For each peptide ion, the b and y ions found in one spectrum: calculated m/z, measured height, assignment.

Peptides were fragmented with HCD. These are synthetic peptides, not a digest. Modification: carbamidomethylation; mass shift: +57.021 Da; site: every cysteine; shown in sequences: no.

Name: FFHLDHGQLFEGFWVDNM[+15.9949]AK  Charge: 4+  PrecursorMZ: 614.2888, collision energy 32
147.113 4 y1
218.150 5 y2
295.144 3 b2
330.661 1 b5 2+
347.165 8 y6 2+
365.185 5 y3
399.190 1 b6 2+
427.701 1 b7 2+
432.203 21 b3
440.205 7 y7 2+
479.228 27 y4
491.730 40 b8 2+
545.287 3 b4
548.272 48 b9 2+
587.944 1 b14 3+
594.255 100 y5
621.806 23 b10 2+
659.309 2 b16 3+
660.314 5 b5
686.328 23 b11 2+
693.324 81 y6
697.323 2 b17 3+
714.838 73 b12 2+
788.373 16 b13 2+
797.373 5 b6
854.394 4 b7
879.403 20 y7
881.412 5 b14 2+
982.453 16 b8
1095.537 19 b9
1242.605 4 b10
1371.648 2 b11
1428.670 9 b12
1575.738 4 b13

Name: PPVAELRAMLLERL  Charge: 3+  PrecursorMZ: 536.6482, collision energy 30
132.102 6 y1
195.113 2 b2
288.203 2 y2
294.181 2 b3
365.218 1 b4
382.227 1 b7 2+
417.246 1 y3
483.265 1 b9 2+
494.261 5 b5
501.300 2 y8 2+
530.330 1 y4
539.807 1 b10 2+
557.842 16 y9 2+
596.350 1 b11 2+
622.363 4 y10 2+
643.414 2 y5
657.882 29 y11 2+
660.871 2 b12 2+
707.416 30 y12 2+
755.942 100 y13 2+
774.454 1 y6
845.491 1 y7

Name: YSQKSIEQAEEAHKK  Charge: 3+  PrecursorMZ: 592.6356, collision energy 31
147.113 44 y1
251.103 38 b2
275.208 21 y2
306.677 13 y5 2+
371.198 15 y6 2+
406.717 32 y7 2+
412.267 19 y3
482.740 34 b8 2+
483.304 21 y4
507.256 27 b4
518.259 24 b9 2+
535.267 23 y9 2+
594.288 18 b5
612.346 34 y5
635.325 61 y11 2+
699.373 64 y12 2+
741.389 54 y6
763.402 42 y13 2+
806.918 100 y14 2+
812.426 67 y7
815.397 33 b14 2+
836.415 38 b7

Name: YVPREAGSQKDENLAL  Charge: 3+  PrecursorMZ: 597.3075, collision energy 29
132.102 100 y1
203.139 63 y2
263.139 66 b2
316.223 3 y3
516.293 8 b4
558.793 3 b10 2+
559.309 3 y5
616.307 9 b11 2+
645.336 4 b5
680.828 9 b12 2+
716.373 14 b6
737.850 79 b13 2+
764.392 40 y14 2+
794.392 23 b14 2+
829.910 9 b15 2+
860.426 7 b8
988.485 17 b9

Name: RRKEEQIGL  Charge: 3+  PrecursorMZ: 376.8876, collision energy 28
132.102 29 y1
157.108 1 b2 2+
189.123 25 y2
221.156 2 b3 2+
285.677 2 b4 2+
302.207 1 y3
313.210 1 b2
350.198 13 b5 2+
414.228 88 b6 2+
441.304 1 b3
470.770 30 b7 2+
499.281 100 b8 2+
570.347 1 b4
699.390 1 b5
827.448 2 b6

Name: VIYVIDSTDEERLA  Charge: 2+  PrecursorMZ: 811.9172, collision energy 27
213.160 61 b2
359.240 9 y3
376.223 97 b3
475.292 53 b4
488.283 8 y4
574.775 5 y10 2+
588.376 8 b5
617.325 9 y5
703.403 4 b6
705.841 8 y12 2+
732.352 12 y6
833.400 15 y7
920.432 38 y8
1035.459 87 y9
1148.543 100 y10
1247.611 36 y11
1410.675 37 y12